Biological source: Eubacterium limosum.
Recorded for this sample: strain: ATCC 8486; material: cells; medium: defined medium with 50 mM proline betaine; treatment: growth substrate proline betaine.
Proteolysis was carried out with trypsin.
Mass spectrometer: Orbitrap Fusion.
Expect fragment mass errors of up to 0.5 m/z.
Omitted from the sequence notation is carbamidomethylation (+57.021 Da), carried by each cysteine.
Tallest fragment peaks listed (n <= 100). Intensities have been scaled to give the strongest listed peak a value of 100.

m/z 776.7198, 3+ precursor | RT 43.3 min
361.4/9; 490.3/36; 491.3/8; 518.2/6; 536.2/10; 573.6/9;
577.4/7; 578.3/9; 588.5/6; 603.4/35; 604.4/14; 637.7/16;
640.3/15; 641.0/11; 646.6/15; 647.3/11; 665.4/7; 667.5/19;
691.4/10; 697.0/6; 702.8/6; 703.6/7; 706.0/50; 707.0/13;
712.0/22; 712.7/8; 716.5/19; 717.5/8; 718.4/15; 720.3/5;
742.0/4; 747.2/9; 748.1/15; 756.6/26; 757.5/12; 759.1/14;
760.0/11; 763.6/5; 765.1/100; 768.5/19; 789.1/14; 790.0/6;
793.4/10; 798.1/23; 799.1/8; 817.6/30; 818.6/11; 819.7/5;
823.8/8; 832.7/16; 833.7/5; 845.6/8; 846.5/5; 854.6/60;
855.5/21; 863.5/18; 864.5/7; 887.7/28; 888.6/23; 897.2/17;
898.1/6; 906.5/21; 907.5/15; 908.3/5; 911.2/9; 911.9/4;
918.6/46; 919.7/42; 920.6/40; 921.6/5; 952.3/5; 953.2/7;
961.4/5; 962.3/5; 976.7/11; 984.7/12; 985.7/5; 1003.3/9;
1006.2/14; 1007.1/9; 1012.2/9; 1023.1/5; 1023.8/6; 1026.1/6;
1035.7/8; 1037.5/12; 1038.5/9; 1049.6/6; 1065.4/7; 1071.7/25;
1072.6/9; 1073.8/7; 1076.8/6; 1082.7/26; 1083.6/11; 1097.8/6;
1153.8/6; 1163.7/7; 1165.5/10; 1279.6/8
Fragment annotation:
361.4	y3
490.3	y4
491.3	y4 13C
518.2	b5-H2O
536.2	b5
603.4	y5
604.4	y5 13C
640.3	b11(2+)
646.6	y11(2+)
647.3	b6-H2O
665.4	b6
706.0	b12(2+)
712.0	y12(2+)
716.5	y6
717.5	y6 13C
756.6	b13(2+)
768.5	y13(2+)
793.4	b7
798.1	b14-H2O(2+)
817.6	y7
818.6	y7 13C
832.7	y14(2+)
854.6	b15-H2O(2+)
863.5	b15(2+)
897.2	y15(2+)
906.5	b8
907.5	b8 13C
911.2	b16-H2O(2+)
918.6	y8
984.7	b17(2+)
1012.2	y17(2+)
1037.5	b9
1038.5	b9 13C
1049.6	y9
1082.7	b19-H2O(2+)
1163.7	y10
1165.5	b10
1279.6	b11
Peptide candidates:
* ASFTEEQLMQNMTTLLETIK (99%)
Modified residues: none
Share of listed intensity explained: 49%
Organism: Eubacterium limosum
Precursor neutral mass: 2327.138 Da
Order not fixed by the main ion series: A1-F3, T4-E5, T18-K20